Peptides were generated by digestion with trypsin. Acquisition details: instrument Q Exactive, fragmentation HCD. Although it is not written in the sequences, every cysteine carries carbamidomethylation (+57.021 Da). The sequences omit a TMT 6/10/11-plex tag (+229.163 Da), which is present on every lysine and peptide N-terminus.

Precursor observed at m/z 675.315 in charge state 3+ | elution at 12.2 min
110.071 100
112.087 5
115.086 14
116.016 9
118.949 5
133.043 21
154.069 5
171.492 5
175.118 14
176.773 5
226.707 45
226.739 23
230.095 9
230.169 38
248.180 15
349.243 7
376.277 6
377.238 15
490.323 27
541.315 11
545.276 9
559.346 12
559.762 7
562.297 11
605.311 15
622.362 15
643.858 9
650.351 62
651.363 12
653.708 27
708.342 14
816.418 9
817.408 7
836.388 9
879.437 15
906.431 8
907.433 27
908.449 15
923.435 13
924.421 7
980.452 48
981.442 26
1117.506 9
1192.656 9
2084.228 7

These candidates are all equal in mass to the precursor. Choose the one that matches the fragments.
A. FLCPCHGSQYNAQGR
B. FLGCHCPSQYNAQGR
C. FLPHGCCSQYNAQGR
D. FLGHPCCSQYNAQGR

The answer is FLCPCHGSQYNAQGR, option A.

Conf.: confident, 99%
Fragment matches:
m/z 110.07: Imm-H
m/z 112.09: Imm-R-NH3
m/z 133.04: Imm-C(cam)
m/z 175.12: y1
m/z 230.17: intact tag
m/z 349.24: a1
m/z 377.24: b1
m/z 490.32: b2
m/z 545.28: y5
m/z 622.36: a3
m/z 650.35: b3
m/z 651.36: b3 isotope
m/z 708.34: y6
m/z 836.39: y7
m/z 879.44: a5
m/z 907.43: b5
m/z 908.45: b5 isotope
m/z 923.44: y8
m/z 980.45: y9
m/z 981.44: y9 isotope
m/z 1117.51: y10